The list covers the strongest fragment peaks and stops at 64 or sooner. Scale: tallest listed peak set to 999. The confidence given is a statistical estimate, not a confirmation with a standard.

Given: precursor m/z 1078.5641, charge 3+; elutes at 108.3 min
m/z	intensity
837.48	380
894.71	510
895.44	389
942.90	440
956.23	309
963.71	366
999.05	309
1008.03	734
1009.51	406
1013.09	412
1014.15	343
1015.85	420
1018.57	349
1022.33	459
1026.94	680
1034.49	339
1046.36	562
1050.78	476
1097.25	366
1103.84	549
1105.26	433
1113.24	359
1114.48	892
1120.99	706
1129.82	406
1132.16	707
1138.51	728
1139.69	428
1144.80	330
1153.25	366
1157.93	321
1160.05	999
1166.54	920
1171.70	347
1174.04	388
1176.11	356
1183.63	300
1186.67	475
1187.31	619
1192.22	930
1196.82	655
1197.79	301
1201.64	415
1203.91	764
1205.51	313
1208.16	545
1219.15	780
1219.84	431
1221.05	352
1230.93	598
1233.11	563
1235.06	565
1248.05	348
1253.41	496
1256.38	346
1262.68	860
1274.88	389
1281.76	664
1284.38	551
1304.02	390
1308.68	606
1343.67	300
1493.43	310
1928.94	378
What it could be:
- SHIQSLPDLSLLPN[Deamidated]VTGGLAPLPSAGDLFSTD	outside chance
- SHIQ[Deamidated]SLPDLSLLPNVTGGLAPLPSAGDLFSTD	outside chance
- SHIQSLPDLSLLPNVTGGLAPLPSAGDLFSTD at M+1	outside chance
Neutral mass: 3232.670 Da
Annotated peaks for the first candidate: y10 (1009.51) | b20++ (1008.03) | b22++ +PL (1113.24) | b24++ +PS (1205.51)

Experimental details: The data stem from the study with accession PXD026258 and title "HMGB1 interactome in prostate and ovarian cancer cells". Species sampled: Homo sapiens. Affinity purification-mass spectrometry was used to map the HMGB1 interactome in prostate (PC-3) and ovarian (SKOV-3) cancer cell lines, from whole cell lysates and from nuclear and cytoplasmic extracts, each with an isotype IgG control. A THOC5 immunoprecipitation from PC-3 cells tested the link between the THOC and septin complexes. Sample conditions: material: cancer cells. Enzyme: trypsin. Instrument: LTQ Orbitrap Velos; fragmentation: CID. The fragment scans are low resolution (about ±0.5 m/z).